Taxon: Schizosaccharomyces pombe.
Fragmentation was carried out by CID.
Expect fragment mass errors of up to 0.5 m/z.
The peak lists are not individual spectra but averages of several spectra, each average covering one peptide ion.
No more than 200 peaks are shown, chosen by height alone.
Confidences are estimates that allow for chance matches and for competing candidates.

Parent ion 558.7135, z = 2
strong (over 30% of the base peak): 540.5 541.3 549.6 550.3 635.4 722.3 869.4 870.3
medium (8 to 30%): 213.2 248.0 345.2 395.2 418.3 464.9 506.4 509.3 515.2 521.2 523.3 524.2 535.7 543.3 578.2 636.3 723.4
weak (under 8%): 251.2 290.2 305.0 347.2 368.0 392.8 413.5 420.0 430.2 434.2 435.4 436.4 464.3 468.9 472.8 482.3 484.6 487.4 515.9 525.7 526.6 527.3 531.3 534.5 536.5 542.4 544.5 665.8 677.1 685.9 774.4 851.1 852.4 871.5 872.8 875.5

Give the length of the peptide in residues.
Its length is 9 residues.

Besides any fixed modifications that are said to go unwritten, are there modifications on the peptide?
Yes, namely carbamidomethylation on C2 and carbamidomethylation on C6.

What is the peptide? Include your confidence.
SC[+57.0215]FSGC[+57.0215]QDR
Chance of being right: 99%

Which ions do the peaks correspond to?
b2 248.0, y2 290.2, b3 395.2, y3 418.3, b4-H2O 464.3, b4 482.3, y8-H2O²⁺ 506.4, y8²⁺ 515.2, b5-H2O 521.2, parent-H2O²⁺ 549.6, y4 578.2, y5 635.4, y5+i 636.3, y6 722.3, y6+i 723.4, y7-NH3 852.4, y7 869.4, y7+i 870.3